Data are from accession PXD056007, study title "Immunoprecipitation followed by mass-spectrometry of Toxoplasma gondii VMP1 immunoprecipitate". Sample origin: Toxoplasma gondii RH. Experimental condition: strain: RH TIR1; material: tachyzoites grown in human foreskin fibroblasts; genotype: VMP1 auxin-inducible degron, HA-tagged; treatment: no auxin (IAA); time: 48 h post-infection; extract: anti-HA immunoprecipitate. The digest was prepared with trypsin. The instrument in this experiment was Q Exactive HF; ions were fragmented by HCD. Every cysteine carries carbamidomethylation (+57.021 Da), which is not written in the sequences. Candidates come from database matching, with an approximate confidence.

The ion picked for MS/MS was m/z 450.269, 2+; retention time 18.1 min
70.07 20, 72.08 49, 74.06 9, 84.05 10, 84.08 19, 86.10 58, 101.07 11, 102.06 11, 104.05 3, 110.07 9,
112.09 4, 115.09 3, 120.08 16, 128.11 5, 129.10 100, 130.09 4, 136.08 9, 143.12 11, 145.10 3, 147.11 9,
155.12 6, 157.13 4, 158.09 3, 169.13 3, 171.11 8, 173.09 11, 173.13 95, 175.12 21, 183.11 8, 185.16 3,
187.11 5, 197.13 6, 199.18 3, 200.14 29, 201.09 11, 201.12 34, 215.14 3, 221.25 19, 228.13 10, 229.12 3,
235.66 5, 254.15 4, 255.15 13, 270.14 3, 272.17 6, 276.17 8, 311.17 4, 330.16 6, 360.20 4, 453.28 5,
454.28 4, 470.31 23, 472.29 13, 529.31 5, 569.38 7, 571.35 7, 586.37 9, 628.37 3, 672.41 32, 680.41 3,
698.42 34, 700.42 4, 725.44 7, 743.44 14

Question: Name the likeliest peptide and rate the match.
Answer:
* GVATVSLPR, probability 99%

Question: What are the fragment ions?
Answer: 70.07 [imm. P], 72.08 [imm. V], 74.06 [imm. T], 86.10 [imm. L/I], 112.09 [imm. R-NH3], 129.10 [a2], 143.12 [int. VA-CO], 145.10 [int. AT-CO], 158.09 [y1-NH3], 171.11 [int. VA], 173.09 [int. AT], 173.13 [int. TV-CO], 175.12 [y1], 183.11 [int. TV-H2O], 187.11 [int. VS], 200.14 [a3], 201.12 [int. TV], 228.13 [b3], 255.15 [y2-NH3], 272.17 [y2], 311.17 [b4-H2O], 454.28 [y4-H2O], 472.29 [y4], 571.35 [y5], 628.37 [b7], 672.41 [y6], 725.44 [y7-H2O], 743.44 [y7]

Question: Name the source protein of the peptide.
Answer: CorA family Mg2+ transporter protein (TGVEG_235402, V4ZEW9), residues 5 to 13; the same sequence is also encoded elsewhere (other genes: 1).

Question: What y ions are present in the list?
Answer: y1, y2, y4, y5, y6 and y7.